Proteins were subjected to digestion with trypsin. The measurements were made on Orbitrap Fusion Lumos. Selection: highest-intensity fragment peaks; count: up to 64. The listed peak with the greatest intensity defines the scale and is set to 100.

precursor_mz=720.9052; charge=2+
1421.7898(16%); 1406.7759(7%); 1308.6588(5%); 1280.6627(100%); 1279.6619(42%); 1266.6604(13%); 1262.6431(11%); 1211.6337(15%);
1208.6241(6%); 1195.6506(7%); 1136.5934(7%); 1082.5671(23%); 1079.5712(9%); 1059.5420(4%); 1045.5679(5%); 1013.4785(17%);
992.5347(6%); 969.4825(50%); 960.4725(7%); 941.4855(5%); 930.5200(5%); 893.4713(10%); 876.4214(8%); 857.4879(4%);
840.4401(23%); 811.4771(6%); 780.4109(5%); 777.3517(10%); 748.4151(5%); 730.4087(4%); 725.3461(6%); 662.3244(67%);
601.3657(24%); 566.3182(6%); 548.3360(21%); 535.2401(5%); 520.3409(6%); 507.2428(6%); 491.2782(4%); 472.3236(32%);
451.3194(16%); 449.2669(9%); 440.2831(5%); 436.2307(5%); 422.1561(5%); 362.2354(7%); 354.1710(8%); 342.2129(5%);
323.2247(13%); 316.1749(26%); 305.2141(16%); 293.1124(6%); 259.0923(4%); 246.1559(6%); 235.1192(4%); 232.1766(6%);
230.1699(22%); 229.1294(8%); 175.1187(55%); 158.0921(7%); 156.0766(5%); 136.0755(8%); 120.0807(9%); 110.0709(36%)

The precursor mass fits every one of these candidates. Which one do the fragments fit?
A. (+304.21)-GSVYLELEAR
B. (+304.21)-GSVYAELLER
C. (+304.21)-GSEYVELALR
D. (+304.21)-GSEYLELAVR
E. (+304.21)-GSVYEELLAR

Which one? E, (+304.21)-GSVYEELLAR. Matched b and y ions per candidate: 10 for A, 8 for B, 10 for C, 5 for D and 15 for E.

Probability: 99%
Identified fragments:
* 136.0755 = imm Y
* 158.0921 = y1-NH3
* 175.1187 = y1
* 229.1294 = y2-NH3
* 246.1559 = y2
* 305.2141 = whole tag
* 342.2129 = y3-NH3
* 362.2354 = b1
* 422.1561 = int(YEE)
* 449.2669 = b2
* 472.3236 = y4
* 520.3409 = a3
* 535.2401 = int(YEEL)
* 548.3360 = b3
* 601.3657 = y5
* 730.4087 = y6
* 840.4401 = b5
* 893.4713 = y7
* 941.4855 = a6
* 969.4825 = b6
* 992.5347 = y8
* 1079.5712 = y9
* 1082.5671 = b7
* 1195.6506 = b8